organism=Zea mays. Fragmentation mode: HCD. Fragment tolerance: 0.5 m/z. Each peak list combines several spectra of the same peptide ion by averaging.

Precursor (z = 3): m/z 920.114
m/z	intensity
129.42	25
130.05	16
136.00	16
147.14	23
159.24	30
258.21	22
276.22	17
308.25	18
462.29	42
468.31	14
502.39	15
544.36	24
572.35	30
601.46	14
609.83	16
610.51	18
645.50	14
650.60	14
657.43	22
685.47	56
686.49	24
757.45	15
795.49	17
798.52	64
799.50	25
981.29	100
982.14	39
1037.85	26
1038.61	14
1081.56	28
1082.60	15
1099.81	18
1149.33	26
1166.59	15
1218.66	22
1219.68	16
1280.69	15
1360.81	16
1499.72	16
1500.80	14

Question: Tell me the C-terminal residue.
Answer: K = lysine.

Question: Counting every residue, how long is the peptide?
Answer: 25 amino acid residues.

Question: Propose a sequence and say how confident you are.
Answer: YDVGHLIPAGFEVAAHGNDYAVWEK (high)

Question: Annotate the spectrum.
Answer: y1 = 147.14; y2 = 276.22; y3 = 462.29; y6 = 795.49; y9 = 1081.56; y10 = 1218.66; y10 2+ = 609.83; y11 2+ = 645.50; y12 = 1360.81; y18 2+ = 981.29; y19 2+ = 1037.85; b5 = 572.35; b6 = 685.47; b7 = 798.52; b12 2+ = 650.60; b21 2+ = 1099.81; b22 2+ = 1149.33; y2-H2O = 258.21; a6 = 657.43; y4-NH3 or a5 = 544.36; W immonium = 159.24; b6 13C = 686.49; b7 13C = 799.50; y9 13C = 1082.60; y10 13C = 1219.68

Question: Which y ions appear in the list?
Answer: y1, y2, y3, y6, y9, y10, y11, y12, y18 and y19.

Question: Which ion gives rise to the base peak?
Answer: Peak at m/z 981.29, assigned y18 2+: the last 18 residues (PAGFEVAAHGNDYAVWEK), charge 2+.